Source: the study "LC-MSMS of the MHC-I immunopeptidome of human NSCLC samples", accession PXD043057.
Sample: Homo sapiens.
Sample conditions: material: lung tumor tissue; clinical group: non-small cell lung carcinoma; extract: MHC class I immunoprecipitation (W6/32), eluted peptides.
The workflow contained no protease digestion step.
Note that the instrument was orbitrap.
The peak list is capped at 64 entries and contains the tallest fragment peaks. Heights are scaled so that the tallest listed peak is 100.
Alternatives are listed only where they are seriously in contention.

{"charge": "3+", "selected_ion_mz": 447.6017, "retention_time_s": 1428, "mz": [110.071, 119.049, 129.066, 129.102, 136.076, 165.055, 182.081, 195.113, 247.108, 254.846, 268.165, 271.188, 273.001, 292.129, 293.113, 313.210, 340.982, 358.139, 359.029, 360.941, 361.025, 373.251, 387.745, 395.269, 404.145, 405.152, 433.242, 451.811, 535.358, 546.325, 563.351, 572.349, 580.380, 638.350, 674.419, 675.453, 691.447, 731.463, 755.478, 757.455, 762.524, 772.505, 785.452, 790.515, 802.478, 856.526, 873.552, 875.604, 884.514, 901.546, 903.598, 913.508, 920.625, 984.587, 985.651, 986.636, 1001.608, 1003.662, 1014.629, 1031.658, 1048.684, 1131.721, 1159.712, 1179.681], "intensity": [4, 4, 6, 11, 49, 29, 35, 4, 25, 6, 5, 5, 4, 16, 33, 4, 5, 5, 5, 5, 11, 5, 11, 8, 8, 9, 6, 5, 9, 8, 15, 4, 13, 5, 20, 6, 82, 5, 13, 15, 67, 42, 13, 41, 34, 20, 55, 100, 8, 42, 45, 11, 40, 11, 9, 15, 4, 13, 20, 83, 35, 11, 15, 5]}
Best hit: RRHIKVIQQY
Estimated confidence: 99%
PTMs: none
Precursor mass error: -0.3 ppm
Explained intensity: 57%
Backbone bonds with an ion: 7 of 9
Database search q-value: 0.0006
Protein's organism: Homo sapiens
Observed mass: 1339.783 Da
Order not fixed by the main ion series: H3-I4
Assigned peaks:
immonium H 110.071
immonium Y 136.076
y1 182.081
y2-H2O 292.129
y2-NH3 293.113
b2 313.210
b3-NH3 433.242
a4 535.358
b4-NH3 546.325
b4 563.351
b5-NH3 674.419
b5 691.447
a6 762.524
b6-H2O 772.505
b6 790.515
a7 875.604
b7 903.598
a8 1003.662
b8-NH3 1014.629
b8 1031.658
a9 1131.721
b9 1159.712